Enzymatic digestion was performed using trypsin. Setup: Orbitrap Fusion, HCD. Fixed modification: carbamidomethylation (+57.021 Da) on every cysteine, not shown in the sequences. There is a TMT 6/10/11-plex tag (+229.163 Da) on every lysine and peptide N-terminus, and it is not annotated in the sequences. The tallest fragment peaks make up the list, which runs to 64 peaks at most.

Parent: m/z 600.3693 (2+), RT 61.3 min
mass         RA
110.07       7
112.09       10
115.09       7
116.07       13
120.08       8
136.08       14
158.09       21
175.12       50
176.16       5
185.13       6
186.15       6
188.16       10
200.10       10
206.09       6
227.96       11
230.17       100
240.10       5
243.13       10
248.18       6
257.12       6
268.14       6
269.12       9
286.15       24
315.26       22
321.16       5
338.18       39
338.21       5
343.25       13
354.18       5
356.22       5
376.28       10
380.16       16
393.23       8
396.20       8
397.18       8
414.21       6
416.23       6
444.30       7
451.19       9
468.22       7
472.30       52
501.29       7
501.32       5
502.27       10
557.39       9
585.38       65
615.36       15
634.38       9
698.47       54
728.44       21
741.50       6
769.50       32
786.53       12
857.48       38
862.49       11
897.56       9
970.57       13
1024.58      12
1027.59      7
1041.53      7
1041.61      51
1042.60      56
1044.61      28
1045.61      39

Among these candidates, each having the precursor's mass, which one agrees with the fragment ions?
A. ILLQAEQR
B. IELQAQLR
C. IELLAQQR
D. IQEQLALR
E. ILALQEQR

Answer: C

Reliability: 0.99
Peaks accounted for:
230.17 cleaved tag
585.38 b_3
698.47 b_4
472.30 b_2
175.12 y_1
857.48 y_7
769.50 b_5
286.15 y_2-NH3
315.26 a_1
728.44 y_6
158.09 y_1-NH3
615.36 y_5
343.25 b_1
112.09 imm R-NH3
243.13 internal EL
200.10 internal AQ
502.27 y_4
557.39 a_3
897.56 b_6
444.30 a_2
414.21 y_3-NH3
257.12 internal QQ
185.13 internal LA
741.50 a_5
356.22 internal ELL
338.21 internal ELL-H2O